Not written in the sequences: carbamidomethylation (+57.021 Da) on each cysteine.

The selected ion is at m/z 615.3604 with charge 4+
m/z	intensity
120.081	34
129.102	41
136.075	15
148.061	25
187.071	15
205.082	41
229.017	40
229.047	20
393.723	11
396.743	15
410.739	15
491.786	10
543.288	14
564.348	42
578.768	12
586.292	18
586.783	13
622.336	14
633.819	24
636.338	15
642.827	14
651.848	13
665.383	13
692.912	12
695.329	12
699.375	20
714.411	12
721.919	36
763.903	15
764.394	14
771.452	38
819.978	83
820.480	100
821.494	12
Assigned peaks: 410.739 b7^2, 564.348 y10^2, 665.383 y12^2, 721.919 y13^2, 771.452 y14^2, 819.978 y15^2, 820.480 b7
Putative peptide: KRHPSTLPVISDARSVLLEAIR, probability 60%
Neutral mass: 2457.412 Da

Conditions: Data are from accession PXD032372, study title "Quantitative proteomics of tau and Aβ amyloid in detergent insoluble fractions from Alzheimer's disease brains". In terms of species, the sample is from Homo sapiens. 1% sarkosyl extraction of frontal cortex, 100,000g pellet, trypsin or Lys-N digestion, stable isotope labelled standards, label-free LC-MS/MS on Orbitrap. Sample details: material: frontal cortex; clinical group: Alzheimer's disease. The protease here was Lys-N. Instrument and fragmentation method: Orbitrap Eclipse, HCD.